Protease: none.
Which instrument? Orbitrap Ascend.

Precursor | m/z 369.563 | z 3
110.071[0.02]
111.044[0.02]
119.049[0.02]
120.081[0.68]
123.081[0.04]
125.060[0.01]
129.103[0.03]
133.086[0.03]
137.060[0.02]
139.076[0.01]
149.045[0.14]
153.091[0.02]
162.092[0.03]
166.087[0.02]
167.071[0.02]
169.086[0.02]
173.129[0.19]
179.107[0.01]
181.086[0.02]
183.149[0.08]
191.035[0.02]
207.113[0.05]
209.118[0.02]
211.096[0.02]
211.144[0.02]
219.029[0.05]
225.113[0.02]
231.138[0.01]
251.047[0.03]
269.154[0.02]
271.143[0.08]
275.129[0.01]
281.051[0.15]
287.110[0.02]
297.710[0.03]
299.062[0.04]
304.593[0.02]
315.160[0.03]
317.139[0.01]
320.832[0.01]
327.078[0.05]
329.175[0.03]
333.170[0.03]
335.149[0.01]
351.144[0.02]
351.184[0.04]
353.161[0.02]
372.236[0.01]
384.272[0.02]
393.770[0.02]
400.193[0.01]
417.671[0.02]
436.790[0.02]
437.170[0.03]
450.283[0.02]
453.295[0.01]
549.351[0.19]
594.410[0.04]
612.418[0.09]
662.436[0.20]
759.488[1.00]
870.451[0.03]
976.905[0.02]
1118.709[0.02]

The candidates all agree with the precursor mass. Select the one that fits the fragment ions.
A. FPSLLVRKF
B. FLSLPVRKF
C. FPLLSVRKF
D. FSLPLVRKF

FSLPLVRKF, labeled D. Matched b and y ions stand at 4 for A, 4 for B, 3 for C and 6 for D.

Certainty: 99%
Identified fragments:
mz,ion
120.081,immonium F
166.087,y(1)
183.149,internal-LP-CO
207.113,a(2)
211.144,internal-LP
384.272,internal-VRK
436.790,y(7)++
450.283,y(3)
549.351,y(4)
594.410,internal-PLVRK
662.436,y(5)
759.488,y(6)